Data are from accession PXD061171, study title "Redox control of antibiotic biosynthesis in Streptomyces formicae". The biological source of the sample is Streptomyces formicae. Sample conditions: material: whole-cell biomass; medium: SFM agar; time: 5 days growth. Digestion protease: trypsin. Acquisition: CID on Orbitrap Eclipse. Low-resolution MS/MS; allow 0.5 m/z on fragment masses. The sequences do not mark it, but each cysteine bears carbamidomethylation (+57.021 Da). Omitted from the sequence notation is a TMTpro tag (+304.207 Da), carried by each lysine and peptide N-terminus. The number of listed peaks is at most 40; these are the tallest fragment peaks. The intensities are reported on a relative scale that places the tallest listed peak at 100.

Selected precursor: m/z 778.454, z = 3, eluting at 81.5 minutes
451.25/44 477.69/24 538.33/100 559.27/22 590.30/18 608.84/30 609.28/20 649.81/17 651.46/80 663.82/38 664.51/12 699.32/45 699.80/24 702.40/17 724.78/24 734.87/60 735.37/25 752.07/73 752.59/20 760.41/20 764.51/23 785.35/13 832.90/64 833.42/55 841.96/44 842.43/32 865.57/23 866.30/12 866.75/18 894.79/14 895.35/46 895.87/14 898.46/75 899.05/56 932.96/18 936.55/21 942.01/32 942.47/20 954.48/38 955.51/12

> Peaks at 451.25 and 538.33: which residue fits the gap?
The gap is 87.08, which matches serine (S), residue mass 87.03.

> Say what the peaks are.
y1 +K 451.25; y2 +S 538.33; y3 +L 651.46; y4 +L 764.51; y5 +T 865.57; y6 +A 936.55; b5 702.40; b7 +HD 954.48; b7++ 477.69; b9++ +PQ 590.30; b10++ +F 663.82; b11++ +A 699.32; b12++ +A 734.87; b13++ +T 785.35; b14++ +L 841.96; b15++ +L 898.46; b16++ +S 942.01; b16-H2O++ 932.96; b7 13C 955.51

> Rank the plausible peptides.
1) VGGAIHDPQFAATLLSK - secure

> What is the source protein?
ABC transport protein BldKB (KY5_5222c, A0A291QEL2), residues 573 to 589.

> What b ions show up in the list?
b5, b7, b9, b10, b11, b12, b13, b14, b15 and b16.